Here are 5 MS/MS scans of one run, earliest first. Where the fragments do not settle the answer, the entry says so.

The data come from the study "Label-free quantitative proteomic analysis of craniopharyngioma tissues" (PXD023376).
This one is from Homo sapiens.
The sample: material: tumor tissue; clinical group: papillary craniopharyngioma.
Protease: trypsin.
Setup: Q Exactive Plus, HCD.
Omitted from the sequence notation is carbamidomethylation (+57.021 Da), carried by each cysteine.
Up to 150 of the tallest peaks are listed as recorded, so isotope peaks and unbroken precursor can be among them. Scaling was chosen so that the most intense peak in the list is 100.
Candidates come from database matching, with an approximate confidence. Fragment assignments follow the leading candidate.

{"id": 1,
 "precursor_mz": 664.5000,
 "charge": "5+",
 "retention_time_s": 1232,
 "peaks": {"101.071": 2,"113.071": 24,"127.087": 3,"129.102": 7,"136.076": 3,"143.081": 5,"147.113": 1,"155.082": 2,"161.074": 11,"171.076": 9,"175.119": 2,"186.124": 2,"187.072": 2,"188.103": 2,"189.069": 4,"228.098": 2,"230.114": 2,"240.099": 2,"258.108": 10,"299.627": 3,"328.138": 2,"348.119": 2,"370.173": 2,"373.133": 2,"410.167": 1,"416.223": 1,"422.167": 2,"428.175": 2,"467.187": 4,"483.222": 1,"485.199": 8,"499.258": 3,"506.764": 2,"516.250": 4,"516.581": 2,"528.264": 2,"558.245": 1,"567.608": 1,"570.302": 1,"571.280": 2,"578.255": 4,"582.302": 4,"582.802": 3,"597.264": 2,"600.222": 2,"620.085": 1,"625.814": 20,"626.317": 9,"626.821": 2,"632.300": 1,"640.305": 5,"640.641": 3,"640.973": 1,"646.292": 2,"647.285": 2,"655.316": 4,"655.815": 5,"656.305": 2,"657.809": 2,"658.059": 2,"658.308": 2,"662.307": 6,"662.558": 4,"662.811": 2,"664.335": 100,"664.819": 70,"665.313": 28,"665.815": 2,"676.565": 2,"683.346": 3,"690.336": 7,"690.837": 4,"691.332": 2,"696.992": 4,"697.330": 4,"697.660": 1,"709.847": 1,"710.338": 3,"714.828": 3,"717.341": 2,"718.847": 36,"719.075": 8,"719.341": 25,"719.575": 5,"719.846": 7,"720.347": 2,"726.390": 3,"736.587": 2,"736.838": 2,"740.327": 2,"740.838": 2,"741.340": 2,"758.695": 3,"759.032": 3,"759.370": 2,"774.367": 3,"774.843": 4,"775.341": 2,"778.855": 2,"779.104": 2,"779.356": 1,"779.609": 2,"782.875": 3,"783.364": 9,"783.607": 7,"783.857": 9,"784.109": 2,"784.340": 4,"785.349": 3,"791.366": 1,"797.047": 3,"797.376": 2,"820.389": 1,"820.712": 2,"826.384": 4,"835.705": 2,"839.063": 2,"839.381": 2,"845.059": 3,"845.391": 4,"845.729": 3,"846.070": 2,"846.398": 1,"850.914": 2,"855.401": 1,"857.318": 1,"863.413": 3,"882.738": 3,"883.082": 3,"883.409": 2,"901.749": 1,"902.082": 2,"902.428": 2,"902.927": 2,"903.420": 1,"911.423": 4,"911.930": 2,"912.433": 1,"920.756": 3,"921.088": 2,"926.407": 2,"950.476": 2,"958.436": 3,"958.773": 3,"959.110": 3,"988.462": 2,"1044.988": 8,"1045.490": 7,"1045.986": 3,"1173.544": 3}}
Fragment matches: 101.071 -> immonium Q, 161.074 -> a2, 175.119 -> y1, 189.069 -> b2, 228.098 -> int(P(+15.99)GG), 240.099 -> int(P(+15.99)GS-H2O), 258.108 -> int(P(+15.99)GS), 373.133 -> int(P(+15.99)GSD), 416.223 -> y4, 428.175 -> int(P(+15.99)GSP(+15.99)G), 483.222 -> int(PP(+15.99)GSQ), 485.199 -> int(P(+15.99)GSP(+15.99)GG), 570.302 -> y6, 582.302 -> y12^2+, 582.802 -> y12^2+ M+1, 625.814 -> y13^2+, 626.317 -> y13^2+ M+1, 626.821 -> y13^2+ M+2, 640.305 -> y20^3+, 640.641 -> y20^3+ M+1, 640.973 -> y20^3+ M+2, 683.346 -> y7, 690.336 -> y14^2+, 690.837 -> y14^2+ M+1, 691.332 -> y14^2+ M+2, 696.992 -> y22^3+, 697.330 -> y22^3+ M+1, 697.660 -> y22^3+ M+2, 709.847 -> y15-H2O^2+, 710.338 -> y15-NH3^2+, 718.847 -> y15^2+, 758.695 -> y24^3+, 759.032 -> y24^3+ M+1, 759.370 -> y24^3+ M+2, 774.367 -> y16-NH3^2+, 782.875 -> y16^2+, 797.047 -> y25^3+, 797.376 -> y25^3+ M+1, 820.389 -> y9-NH3, 826.384 -> y17^2+, 845.059 -> y27^3+, 845.391 -> y27^3+ M+1, 845.729 -> y27^3+ M+2, 846.070 -> y27^3+ M+3, 882.738 -> y28^3+, 901.749 -> y29^3+, 902.082 -> y29^3+ M+1, 902.428 -> y19-H2O^2+, 902.927 -> y19-H2O^2+ M+1, 911.423 -> y19^2+, 911.930 -> y19^2+ M+1, 912.433 -> y19^2+ M+2, 920.756 -> y30^3+, 921.088 -> y30^3+ M+1, 950.476 -> y10, 958.436 -> y31^3+, 958.773 -> y31^3+ M+1, 959.110 -> y31^3+ M+2, 988.462 -> y21^2+, 1044.988 -> y22^2+, 1045.490 -> y22^2+ M+1, 1045.986 -> y22^2+ M+2
Shortlist:
1. GMP(+15.99)GSP(+15.99)GGP(+15.99)GSDGKP(+15.99)GPP(+15.99)GSQGESGRP(+15.99)GPP(+15.99)GPSGPR (70%)
Neutral mass: 3317.464 Da

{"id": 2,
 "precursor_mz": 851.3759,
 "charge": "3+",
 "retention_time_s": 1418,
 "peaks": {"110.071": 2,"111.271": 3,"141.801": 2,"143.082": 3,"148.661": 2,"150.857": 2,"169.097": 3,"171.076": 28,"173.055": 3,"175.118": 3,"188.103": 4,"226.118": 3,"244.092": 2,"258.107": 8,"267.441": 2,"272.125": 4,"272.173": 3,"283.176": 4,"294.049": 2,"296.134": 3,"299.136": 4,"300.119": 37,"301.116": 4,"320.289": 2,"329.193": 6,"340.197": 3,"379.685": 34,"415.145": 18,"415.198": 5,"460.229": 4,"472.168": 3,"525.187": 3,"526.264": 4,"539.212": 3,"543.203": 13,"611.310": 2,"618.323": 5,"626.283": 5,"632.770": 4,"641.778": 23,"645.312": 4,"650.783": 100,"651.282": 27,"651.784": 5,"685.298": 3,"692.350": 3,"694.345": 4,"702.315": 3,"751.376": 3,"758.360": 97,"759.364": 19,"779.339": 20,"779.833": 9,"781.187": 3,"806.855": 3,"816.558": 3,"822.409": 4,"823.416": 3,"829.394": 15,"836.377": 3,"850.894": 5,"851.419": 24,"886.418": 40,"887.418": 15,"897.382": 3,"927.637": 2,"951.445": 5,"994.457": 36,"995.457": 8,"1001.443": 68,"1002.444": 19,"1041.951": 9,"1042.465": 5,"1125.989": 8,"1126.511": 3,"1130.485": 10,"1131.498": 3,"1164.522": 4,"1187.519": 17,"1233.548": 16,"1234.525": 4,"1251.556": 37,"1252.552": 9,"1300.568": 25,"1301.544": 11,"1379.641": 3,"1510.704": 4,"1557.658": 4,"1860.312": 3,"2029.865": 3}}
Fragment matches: no assignments
Shortlist: unidentified
Neutral mass: 2551.106 Da

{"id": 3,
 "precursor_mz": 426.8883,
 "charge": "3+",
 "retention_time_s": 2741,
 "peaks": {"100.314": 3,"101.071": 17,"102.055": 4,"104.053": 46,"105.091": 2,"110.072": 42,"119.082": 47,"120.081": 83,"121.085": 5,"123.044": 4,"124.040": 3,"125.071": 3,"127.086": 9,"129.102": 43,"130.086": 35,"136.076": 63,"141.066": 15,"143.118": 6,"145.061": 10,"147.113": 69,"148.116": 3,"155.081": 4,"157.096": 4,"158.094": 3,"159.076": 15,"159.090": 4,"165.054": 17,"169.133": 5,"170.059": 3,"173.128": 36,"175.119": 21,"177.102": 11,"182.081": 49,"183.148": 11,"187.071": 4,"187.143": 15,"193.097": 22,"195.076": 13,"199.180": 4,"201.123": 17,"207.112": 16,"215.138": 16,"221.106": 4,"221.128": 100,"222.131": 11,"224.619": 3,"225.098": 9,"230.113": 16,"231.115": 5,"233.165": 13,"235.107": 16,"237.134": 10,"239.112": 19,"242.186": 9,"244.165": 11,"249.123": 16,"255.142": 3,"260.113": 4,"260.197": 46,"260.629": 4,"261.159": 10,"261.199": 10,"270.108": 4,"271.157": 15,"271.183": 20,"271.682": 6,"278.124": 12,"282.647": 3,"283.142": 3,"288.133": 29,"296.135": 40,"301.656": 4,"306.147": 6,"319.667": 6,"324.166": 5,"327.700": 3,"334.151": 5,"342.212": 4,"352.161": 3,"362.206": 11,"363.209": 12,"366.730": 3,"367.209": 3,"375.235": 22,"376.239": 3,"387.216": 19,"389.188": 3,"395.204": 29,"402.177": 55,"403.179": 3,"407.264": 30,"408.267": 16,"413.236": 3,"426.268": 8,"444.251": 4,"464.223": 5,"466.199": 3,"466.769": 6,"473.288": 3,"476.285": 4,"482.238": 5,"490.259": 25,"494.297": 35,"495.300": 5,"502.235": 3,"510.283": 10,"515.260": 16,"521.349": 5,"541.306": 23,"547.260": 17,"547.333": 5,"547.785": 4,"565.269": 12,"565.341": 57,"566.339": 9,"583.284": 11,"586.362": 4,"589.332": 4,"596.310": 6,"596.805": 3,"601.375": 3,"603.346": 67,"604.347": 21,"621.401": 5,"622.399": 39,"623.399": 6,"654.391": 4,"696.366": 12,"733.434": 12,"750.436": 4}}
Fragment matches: 104.053 -> immonium M, 110.072 -> immonium H, 120.081 -> immonium F, 121.085 -> immonium F M+1, 129.102 -> y1-H2O, 130.086 -> y1-NH3, 141.066 -> b2-H2O, 147.113 -> y1, 148.116 -> y1 M+1, 159.076 -> b2, 242.186 -> y2-H2O, 260.197 -> y2, 261.199 -> y2 M+1, 278.124 -> b3-H2O, 283.142 -> b6-H2O^2+, 288.133 -> int(ASF-H2O), 296.135 -> b3, 306.147 -> int(ASF), 324.166 -> int(SHV), 367.209 -> a4, 395.204 -> b4, 407.264 -> y3, 408.267 -> y3 M+1, 464.223 -> b5-H2O, 476.285 -> y4-H2O, 482.238 -> b5, 494.297 -> y4, 495.300 -> y4 M+1, 565.269 -> b6-H2O, 583.284 -> b6
Shortlist:
1. ASHVSTMASFLK (99%)
Precursor error: -0.6 ppm
Neutral mass: 1277.643 Da
Peptide ends: one end was not made by the enzyme
Residues whose order the peaks leave open: A1-S2, M7-A8

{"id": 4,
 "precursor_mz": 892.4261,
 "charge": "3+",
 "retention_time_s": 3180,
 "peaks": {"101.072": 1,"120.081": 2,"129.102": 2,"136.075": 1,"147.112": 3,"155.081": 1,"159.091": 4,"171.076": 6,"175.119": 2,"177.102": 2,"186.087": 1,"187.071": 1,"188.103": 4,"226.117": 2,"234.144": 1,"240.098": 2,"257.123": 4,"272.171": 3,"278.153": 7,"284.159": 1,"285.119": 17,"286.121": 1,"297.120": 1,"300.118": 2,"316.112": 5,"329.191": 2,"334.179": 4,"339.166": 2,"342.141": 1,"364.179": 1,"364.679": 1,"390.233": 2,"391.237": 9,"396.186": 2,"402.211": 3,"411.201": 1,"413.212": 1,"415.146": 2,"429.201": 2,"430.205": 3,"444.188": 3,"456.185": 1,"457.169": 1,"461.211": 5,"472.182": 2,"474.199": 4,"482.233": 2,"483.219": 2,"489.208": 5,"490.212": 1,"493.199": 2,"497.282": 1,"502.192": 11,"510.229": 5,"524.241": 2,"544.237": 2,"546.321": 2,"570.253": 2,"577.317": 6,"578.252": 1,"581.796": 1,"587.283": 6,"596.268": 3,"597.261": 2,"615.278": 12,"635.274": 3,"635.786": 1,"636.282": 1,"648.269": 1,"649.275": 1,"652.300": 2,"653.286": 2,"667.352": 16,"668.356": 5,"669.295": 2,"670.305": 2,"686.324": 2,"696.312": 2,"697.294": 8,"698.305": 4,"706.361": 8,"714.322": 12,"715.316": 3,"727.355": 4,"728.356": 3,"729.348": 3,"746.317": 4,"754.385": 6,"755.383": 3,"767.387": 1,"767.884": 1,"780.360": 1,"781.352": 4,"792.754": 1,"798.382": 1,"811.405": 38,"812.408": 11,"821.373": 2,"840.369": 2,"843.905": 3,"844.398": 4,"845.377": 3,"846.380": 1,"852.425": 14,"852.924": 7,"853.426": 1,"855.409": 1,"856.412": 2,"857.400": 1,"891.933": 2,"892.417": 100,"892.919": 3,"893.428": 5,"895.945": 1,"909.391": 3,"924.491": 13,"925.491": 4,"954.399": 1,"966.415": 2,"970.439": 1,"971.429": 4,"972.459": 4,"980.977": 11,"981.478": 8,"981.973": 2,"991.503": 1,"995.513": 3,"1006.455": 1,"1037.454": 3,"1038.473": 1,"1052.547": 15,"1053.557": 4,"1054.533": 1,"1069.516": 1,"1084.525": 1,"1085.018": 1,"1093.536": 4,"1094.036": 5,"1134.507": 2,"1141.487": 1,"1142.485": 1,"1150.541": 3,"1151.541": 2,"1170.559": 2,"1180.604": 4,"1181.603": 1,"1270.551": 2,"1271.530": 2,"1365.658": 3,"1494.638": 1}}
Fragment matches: 120.081 -> immonium F, 129.102 -> y1-H2O, 136.075 -> immonium Y, 147.112 -> y1, 159.091 -> immonium W, 187.071 -> b2, 278.153 -> y2, 391.237 -> y3, 411.201 -> y6^2+, 429.201 -> b7^2+, 577.317 -> y4, 706.361 -> y5, 754.385 -> y12-H2O^2+, 821.373 -> y6, 857.400 -> b7, 1170.559 -> y19^2+
Shortlist:
1. ADFCIIHYAGKVDYKADEWLMK via the M+2 peak (70%)
Neutral mass: 2674.256 Da (M+2 peak)

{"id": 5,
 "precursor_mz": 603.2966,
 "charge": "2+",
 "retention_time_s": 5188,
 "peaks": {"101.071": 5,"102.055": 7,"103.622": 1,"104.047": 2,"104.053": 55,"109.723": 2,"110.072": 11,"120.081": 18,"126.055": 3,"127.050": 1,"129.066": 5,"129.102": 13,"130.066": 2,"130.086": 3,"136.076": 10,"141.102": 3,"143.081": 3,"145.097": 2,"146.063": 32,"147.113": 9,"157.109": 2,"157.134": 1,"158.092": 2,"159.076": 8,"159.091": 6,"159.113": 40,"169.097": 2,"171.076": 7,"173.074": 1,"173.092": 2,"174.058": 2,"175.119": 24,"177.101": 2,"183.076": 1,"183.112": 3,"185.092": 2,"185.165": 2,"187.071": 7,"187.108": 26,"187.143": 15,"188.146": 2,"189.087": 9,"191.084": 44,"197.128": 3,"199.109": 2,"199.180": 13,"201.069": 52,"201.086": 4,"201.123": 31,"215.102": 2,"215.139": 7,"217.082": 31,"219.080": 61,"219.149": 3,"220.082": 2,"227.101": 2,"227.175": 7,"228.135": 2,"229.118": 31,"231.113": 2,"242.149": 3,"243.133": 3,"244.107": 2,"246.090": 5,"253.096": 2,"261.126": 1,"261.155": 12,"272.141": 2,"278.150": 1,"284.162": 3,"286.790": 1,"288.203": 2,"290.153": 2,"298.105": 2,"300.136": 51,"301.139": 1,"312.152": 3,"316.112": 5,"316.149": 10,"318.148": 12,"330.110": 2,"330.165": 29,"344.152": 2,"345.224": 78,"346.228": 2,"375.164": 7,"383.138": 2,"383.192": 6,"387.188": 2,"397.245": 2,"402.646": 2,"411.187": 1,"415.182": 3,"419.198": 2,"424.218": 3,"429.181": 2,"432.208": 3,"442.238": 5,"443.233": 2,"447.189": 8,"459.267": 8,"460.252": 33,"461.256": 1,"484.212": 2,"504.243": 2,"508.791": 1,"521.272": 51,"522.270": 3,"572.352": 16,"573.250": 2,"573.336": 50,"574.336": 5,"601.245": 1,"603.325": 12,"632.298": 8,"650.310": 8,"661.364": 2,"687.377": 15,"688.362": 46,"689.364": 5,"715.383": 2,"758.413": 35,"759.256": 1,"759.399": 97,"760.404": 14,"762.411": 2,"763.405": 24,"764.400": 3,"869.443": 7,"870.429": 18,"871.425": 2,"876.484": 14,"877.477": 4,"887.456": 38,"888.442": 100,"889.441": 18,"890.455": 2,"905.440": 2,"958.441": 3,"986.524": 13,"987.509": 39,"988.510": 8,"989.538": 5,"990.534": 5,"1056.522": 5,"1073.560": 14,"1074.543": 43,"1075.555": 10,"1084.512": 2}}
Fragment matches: 102.055 -> immonium E, 104.053 -> immonium M, 157.109 -> y1-H2O, 158.092 -> y1-NH3, 159.076 -> int(AD-CO), 159.113 -> int(SV-CO), 169.097 -> int(SV-H2O), 173.092 -> int(EA-CO), 175.119 -> y1, 183.076 -> int(EA-H2O), 187.071 -> int(AD), 187.108 -> int(SV), 191.084 -> a2, 201.069 -> b2-H2O, 201.086 -> int(EA), 201.123 -> int(VE-CO), 219.080 -> b2, 220.082 -> b2 M+1, 229.118 -> int(VE), 288.203 -> y2, 290.153 -> a3, 298.105 -> int(EAD-H2O), 300.136 -> b3-H2O, 301.139 -> b3-H2O M+1, 316.112 -> int(EAD), 316.149 -> int(SVE), 318.148 -> b3, 345.224 -> y3, 346.228 -> y3 M+1, 387.188 -> int(SVEA), 415.182 -> int(VEAD), 419.198 -> a4, 429.181 -> b4-H2O, 442.238 -> y4-H2O, 447.189 -> b4, 460.252 -> y4, 461.256 -> y4 M+1, 573.336 -> y5, 574.336 -> y5 M+1, 688.362 -> y6, 689.364 -> y6 M+1, 759.399 -> y7, 760.404 -> y7 M+1, 870.429 -> y8-H2O, 871.425 -> y8-H2O M+1, 888.442 -> y8, 889.441 -> y8 M+1, 987.509 -> y9, 988.510 -> y9 M+1, 1056.522 -> y10-H2O, 1074.543 -> y10, 1075.555 -> y10 M+1
Shortlist:
1. MSVEADIN(+0.98)GLR (98%)
Precursor error: +2.4 ppm
Neutral mass: 1204.579 Da
Residues whose order the peaks leave open: none